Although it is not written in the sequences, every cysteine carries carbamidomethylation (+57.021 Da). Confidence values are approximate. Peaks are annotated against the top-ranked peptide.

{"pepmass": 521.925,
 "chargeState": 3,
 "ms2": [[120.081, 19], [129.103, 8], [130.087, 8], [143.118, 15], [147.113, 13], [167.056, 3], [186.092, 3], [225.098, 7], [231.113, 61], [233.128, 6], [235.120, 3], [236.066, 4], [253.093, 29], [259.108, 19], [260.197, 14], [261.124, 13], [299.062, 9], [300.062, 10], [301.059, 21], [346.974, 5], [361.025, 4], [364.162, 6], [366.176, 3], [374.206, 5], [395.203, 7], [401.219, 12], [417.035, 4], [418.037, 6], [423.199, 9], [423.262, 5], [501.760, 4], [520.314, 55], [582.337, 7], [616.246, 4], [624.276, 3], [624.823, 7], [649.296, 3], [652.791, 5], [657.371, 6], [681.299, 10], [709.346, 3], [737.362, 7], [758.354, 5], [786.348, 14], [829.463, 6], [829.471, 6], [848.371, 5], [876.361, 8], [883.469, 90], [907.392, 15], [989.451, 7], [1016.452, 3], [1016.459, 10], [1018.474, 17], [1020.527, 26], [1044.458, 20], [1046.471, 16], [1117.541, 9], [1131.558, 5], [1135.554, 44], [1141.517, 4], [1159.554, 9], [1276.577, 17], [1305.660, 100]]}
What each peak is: 147.113 (y1 +K), 260.197 (y2 +I), 423.262 (y3 +Y), 520.314 (y4 +P), 657.371 (y5 +H), 883.469 (y7 +PE), 1020.527 (y8 +H), 1135.554 (y9 +D), 624.823 (y10²⁺ +I), 1305.660 (y11 +G), 259.108 (b2 +[Gln->pyro-Glu]-QF), 681.299 (b6), 907.392 (b8 +PE), 1044.458 (b9 +H), 1141.517 (b10 +P), 652.791 (b11²⁺ +Y), 129.103 (y1-H2O), 130.087 (y1-NH3), 501.760 (y8-H2O²⁺), 1117.541 (y9-H2O), 231.113 (a2), 1016.459 (a9), 225.098 (internal-DH-CO), 233.128 (internal-PY-CO), 235.120 (internal-HP), 253.093 (internal-DH), 261.124 (internal-PY), 364.162 (internal-HPE), 366.176 (internal-IDH), 374.206 (internal-PYI), 423.199 (internal-GIDH), 624.276 (internal-PEHPY), 737.362 (internal-PEHPYI), 120.081 (immonium F)
Candidates, best first:
  [Gln->pyro-Glu]-QFGIDHPEHPYIK 0.99
Mods: cyclisation to pyroglutamate on the N-terminus

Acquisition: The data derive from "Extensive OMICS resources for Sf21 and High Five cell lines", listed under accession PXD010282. Species listed for the study: Spodoptera frugiperda and Trichoplusia ni. Enzyme: trypsin. Fragment peaks have been charge-reduced to 1+ wherever their charge could be determined.